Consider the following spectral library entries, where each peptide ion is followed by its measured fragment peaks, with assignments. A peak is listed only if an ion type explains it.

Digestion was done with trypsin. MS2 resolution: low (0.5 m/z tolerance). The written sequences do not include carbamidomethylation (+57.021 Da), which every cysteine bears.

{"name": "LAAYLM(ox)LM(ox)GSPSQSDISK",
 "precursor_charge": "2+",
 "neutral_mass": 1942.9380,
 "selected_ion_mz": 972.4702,
 "masses": [136.08,185.12,234.14,256.16,347.20,391.22,419.21,462.22,504.25,549.27,661.27,677.31,679.29,861.41,931.47,948.48,1005.45,1152.48,1265.59],
 "heights": [17,29,32,37,27,58,39,27,14,49,38,22,16,74,13,26,100,21,15],
 "ann": ["immonium Y","b2","y2","b3","y3","a4","b4","y4","a5","y5","b6-H2O","y6","b6","y8","y9-NH3","y9","y10","y11","y12"]}
How sure: firm